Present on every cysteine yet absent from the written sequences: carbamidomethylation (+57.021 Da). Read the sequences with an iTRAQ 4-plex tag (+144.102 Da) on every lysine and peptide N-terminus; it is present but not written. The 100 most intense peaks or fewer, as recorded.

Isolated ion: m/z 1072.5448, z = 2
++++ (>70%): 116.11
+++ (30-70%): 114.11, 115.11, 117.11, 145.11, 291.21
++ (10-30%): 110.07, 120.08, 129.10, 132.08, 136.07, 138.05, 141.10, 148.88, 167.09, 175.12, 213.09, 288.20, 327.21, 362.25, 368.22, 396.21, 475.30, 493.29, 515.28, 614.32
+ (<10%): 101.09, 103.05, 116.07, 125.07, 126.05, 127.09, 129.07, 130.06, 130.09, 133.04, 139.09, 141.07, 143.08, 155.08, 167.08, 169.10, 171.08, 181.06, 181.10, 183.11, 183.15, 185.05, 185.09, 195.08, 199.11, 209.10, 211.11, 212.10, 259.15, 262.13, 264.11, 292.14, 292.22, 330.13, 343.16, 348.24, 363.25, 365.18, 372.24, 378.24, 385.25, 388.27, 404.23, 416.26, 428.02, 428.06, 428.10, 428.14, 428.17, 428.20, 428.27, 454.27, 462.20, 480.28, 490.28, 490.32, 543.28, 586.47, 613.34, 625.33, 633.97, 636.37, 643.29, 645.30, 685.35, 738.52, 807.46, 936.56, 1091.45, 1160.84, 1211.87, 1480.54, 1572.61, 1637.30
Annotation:
110.07 imm(H)
114.11 reporter
115.11 reporter
116.11 reporter
117.11 reporter
120.08 imm(F)
145.11 intact tag
175.12 y1
259.15 b2
288.20 y2
368.22 a3
396.21 b3
515.28 a4
543.28 b4
614.32 b5
685.35 b6
Peptide call: GGHFAAFEEPELLAQDIR - 90%
Chemical formula: C94[13C]3H146N25[15N]O29
Precursor error: -3.2 ppm
Observed mass: 2143.075 Da
Order not fixed by the main ion series: G1-G2, F7-D16

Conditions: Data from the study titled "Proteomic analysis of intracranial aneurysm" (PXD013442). The sample analysed here came from Homo sapiens. The sample: material: brain vessel tissue; groups in itraq mix: control and three intracranial aneurysm subgroups (pooled). Protease for the digest: trypsin. MS instrument: LTQ Orbitrap | fragmentation: HCD.